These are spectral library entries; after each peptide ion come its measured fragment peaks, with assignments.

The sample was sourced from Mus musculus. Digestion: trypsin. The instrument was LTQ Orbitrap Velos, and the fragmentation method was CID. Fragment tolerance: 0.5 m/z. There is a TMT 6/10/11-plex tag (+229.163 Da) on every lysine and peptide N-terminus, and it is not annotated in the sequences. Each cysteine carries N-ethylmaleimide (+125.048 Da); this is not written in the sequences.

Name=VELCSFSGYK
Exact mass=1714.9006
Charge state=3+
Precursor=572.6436
idx	peak_mz	intensity %	ion
1	230.2	2
2	270.2	4	y2++
3	304.2	3
4	342.3	15	y4++
5	343.2	3
6	355.2	7
7	364.3	2
8	375.3	3
9	376.3	84	y1
10	377.2	6	y1 13C
11	400.3	3
12	406.8	5	y5-H2O++
13	415.8	6	y5++
14	434.8	4
15	443.7	5	b5++
16	450.3	4
17	458.3	5	b2
18	459.3	4
19	471.4	11
20	472.2	3
21	494.4	3
22	503.3	4
23	507.7	3
24	508.4	45	b6-H2O++
25	513.7	4
26	517.4	19	b6++
27	538.4	3
28	539.3	54	y2
29	540.4	8	y2 13C
30	543.0	5
31	544.3	2
32	547.0	12
33	551.9	18	b7-H2O++
34	552.9	3
35	554.4	3
36	555.4	2
37	556.6	4
38	560.3	4
39	560.9	100	b7++
40	563.6	3
41	566.6	18	precursor-H2O+++
42	580.4	44	b8-H2O++
43	581.4	2
44	589.4	19	b8++
45	595.4	3
46	596.4	68	y3
47	597.4	9	y3 13C
48	647.9	6
49	656.8	5
50	661.9	14	b9-H2O++
51	665.4	3	y4-H2O
52	671.0	87	b9++
53	683.4	31	y4
54	684.4	6	y4 13C
55	799.4	15	b4
56	800.3	2	b4 13C
57	868.4	19	b5-H2O
58	869.4	3	b5-H2O 13C
59	886.4	21	b5
60	887.4	4	b5 13C
61	1033.5	19	b6
62	1034.5	4	b6 13C
63	1177.5	20	b8
64	1178.5	5	b8 13C
$$$$
Posterior probability: 0.99